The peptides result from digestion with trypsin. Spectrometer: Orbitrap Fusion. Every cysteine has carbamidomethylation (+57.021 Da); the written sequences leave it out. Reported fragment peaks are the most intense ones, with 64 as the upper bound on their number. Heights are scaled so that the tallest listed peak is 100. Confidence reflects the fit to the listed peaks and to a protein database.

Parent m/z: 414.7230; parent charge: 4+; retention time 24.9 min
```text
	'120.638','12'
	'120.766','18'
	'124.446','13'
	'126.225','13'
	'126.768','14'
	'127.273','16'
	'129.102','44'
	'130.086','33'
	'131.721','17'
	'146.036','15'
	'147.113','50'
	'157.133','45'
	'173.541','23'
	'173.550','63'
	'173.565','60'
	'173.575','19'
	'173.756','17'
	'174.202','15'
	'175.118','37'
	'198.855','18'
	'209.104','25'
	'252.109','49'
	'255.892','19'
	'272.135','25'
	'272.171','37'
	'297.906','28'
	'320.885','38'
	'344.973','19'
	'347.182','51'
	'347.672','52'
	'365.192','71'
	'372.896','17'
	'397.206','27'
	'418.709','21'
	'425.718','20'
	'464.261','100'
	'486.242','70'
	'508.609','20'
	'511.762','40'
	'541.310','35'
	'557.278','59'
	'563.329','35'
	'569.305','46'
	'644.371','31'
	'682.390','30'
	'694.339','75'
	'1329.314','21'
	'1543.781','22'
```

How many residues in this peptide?
Residues: 16.

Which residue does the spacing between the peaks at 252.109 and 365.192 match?
It works out to 113.083, which fits leucine or isoleucine (L/I) (residue mass 113.084).

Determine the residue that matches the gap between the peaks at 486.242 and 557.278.
It works out to 71.036, which fits alanine (A) (residue mass 71.037).

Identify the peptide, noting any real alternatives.
HNLVVAATGVHAHSSR [confident, 99%]

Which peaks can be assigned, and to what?
| m/z | ion |
|---|---|
| 464.261 | b4 |
| 694.339 | y6 |
| 365.192 | b3 |
| 486.242 | y4 |
| 557.278 | y5 |
| 347.672 | y6^2+ |
| 347.182 | b3-18 |
| 252.109 | b2 |
| 511.762 | y10^2+ |
| 175.118 | y1 |
| 563.329 | b5 |
| 397.206 | y7^2+ |
| 209.104 | int(HA) |
| 425.718 | y8^2+ |

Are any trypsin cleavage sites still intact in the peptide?
Zero missed sites.

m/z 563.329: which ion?
The peak at m/z 563.329 belongs to b5, i.e. the first 5 residues (HNLVV), charge 1+.